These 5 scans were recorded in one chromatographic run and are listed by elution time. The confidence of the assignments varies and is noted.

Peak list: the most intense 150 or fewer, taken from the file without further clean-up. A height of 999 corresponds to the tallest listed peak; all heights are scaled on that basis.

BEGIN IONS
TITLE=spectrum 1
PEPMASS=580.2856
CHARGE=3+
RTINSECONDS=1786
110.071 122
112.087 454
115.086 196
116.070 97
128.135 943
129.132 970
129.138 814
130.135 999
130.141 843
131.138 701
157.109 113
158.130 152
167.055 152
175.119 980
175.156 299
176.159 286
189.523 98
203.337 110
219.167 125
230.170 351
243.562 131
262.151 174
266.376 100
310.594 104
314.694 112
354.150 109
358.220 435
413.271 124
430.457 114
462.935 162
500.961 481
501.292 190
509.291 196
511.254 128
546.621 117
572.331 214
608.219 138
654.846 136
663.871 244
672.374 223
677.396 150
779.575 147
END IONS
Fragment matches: no assignments
Peptide: no reliable match

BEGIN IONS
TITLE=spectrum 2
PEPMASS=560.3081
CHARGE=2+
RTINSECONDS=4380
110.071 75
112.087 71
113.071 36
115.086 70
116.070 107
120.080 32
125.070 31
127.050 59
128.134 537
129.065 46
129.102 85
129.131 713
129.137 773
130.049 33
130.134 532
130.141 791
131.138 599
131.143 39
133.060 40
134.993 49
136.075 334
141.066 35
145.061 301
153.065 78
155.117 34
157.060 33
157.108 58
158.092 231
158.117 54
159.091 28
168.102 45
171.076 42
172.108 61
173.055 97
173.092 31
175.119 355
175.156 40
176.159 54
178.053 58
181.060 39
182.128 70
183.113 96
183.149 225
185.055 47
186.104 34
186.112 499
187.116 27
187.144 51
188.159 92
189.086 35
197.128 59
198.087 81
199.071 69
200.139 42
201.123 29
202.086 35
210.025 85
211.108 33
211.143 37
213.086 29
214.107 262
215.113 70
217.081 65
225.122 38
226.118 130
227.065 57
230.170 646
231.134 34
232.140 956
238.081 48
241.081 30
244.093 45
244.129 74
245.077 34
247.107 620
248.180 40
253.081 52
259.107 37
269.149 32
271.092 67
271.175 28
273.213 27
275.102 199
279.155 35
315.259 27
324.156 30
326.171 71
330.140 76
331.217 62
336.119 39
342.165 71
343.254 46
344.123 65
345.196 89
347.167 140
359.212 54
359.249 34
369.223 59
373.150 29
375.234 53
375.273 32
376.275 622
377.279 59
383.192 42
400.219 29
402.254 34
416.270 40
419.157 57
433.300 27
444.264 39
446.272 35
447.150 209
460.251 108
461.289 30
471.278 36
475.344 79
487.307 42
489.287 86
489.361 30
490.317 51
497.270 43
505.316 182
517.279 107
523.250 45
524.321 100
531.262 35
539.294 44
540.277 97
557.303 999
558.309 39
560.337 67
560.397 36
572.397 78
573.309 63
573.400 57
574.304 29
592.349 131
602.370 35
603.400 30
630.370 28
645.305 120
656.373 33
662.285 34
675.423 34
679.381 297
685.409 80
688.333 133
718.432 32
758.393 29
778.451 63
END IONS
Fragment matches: no assignments
Peptide: no confident match

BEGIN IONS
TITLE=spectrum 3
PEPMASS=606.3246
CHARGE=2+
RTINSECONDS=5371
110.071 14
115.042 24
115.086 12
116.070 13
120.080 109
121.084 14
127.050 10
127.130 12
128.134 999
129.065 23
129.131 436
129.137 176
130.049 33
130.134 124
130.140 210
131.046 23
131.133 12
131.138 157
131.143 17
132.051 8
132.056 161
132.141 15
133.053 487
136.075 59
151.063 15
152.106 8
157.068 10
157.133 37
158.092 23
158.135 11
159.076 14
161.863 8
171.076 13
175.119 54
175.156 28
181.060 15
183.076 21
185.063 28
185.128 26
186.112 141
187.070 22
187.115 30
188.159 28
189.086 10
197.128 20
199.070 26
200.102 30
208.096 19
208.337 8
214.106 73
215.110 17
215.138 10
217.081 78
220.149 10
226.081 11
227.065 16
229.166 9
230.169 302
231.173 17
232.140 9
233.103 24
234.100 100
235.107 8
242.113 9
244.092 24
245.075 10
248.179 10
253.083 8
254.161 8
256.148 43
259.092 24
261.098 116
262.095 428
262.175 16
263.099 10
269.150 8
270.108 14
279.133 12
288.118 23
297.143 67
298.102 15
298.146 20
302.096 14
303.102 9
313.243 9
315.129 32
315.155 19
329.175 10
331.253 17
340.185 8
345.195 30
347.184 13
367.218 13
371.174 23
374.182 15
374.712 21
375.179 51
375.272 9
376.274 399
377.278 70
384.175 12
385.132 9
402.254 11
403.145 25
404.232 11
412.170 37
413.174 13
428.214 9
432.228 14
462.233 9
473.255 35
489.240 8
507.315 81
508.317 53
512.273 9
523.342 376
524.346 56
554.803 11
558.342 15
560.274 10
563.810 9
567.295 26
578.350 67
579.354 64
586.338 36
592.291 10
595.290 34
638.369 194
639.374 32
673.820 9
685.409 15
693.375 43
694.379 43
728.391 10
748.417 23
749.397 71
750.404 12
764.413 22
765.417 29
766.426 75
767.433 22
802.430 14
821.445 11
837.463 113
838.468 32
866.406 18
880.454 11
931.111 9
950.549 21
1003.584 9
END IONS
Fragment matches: no assignments
Peptide: no peptide assigned

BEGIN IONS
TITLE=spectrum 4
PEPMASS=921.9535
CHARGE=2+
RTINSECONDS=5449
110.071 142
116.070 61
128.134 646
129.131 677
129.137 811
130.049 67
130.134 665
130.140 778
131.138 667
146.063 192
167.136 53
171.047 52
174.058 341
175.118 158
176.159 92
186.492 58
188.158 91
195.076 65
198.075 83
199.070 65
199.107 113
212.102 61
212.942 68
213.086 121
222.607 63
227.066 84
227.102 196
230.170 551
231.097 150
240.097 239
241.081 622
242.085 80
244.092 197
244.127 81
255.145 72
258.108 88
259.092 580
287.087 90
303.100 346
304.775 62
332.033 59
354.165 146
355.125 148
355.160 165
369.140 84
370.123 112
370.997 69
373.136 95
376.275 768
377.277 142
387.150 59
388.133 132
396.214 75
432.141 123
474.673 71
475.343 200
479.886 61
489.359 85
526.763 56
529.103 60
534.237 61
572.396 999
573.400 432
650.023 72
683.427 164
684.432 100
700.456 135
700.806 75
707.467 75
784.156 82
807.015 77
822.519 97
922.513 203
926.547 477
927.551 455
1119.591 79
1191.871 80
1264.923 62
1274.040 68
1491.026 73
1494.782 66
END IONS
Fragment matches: y(1)+ +K(tmt) (376.28), y(2)+ +V (475.34), y(3)+ +P (572.40), y(4)+ +Q (700.46), y(6)+ +PE (926.55), b(1)+ +(ac)-M (174.06), b(2)+ +E (303.10), b(3)+ +E (432.14), y(4)-NH3+ (683.43), a(1)+ (146.06), int. EQD-H2O (355.13), int. PEQ (355.16), int. EEQ-H2O (369.14), int. EEE-H2O (370.12), int. EQD (373.14), int. EEQ (387.15), int. EEE (388.13), cleaved tag (230.17), tag reporter (128.13), tag reporter (129.13), tag reporter (129.14), tag reporter (130.13), tag reporter (130.14), tag reporter (131.14), y(1)+ isotope (377.28), y(3)+ isotope (573.40), y(4)-NH3+ isotope (684.43), y(6)+ isotope (927.55)
Peptide: (ac)-MEEEQDLPEQPVK(tmt)
Match probability: 0.98
Not ruled out: n/a
Elemental formula: C76[13C]4H128N17[15N]O29S
Mass error: +0.3 ppm
Backbone bonds with an ion: 8 of 12
Protein: Protein phosphatase EYA3 (EYA3, Q99504)
Protein positions: 1-13
Residues whose order the peaks leave open: E4-L7, P8-E9

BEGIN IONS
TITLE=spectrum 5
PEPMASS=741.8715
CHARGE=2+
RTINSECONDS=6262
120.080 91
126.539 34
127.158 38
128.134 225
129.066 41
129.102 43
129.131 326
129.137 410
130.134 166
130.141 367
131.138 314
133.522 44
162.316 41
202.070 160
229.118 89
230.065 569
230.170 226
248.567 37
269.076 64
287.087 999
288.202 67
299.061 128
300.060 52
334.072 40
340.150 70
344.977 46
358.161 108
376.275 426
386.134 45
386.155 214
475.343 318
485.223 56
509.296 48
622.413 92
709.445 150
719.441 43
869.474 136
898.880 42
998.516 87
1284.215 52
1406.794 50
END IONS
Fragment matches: no assignments
Peptide: no reliable match

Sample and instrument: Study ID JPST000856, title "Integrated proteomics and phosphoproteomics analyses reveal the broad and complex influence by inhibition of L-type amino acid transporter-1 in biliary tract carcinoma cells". Sample source (organism): Homo sapiens. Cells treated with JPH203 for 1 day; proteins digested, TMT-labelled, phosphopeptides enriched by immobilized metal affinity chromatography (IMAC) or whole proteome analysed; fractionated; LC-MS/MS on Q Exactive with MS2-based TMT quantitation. Experimental condition: strain: KKU-213; material: biliary tract cancer cells; extract: whole proteome. The enzyme used for digestion was trypsin. MS/MS acquired on Q Exactive.